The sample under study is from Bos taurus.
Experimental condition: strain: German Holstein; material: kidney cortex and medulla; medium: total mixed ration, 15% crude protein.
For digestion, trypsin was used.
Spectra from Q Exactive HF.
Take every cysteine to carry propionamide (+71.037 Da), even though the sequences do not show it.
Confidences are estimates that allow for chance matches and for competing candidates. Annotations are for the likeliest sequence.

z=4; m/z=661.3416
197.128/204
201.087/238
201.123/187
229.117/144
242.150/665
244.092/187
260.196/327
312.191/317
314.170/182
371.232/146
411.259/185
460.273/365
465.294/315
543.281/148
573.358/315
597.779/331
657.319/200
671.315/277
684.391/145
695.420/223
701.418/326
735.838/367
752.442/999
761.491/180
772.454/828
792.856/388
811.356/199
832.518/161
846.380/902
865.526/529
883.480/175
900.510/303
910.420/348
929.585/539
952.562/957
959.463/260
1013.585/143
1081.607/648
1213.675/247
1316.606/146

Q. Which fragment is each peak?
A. [(260.196, "y(2)"), (314.170, "int. IAE"), (371.232, "b(3)"), (460.273, "y(4)"), (543.281, "b(5)"), (573.358, "y(5)"), (684.391, "y(6)-NH3"), (701.418, "y(6)"), (772.454, "y(7)"), (846.380, "b(8)"), (883.480, "y(8)-NH3"), (900.510, "y(8)"), (959.463, "b(9)"), (1013.585, "y(9)"), (1213.675, "y(11)")]

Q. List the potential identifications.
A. KLEGDSTDLNDQIAELQAQIAELK
Posterior probability: 99%
Another precursor seems to contribute: AAVESLGFILFR [z=2] - b(3) 242.150, y(5) 695.420, y(6) 752.442, y(7) 865.526, y(8) 952.562, y(9) 1081.607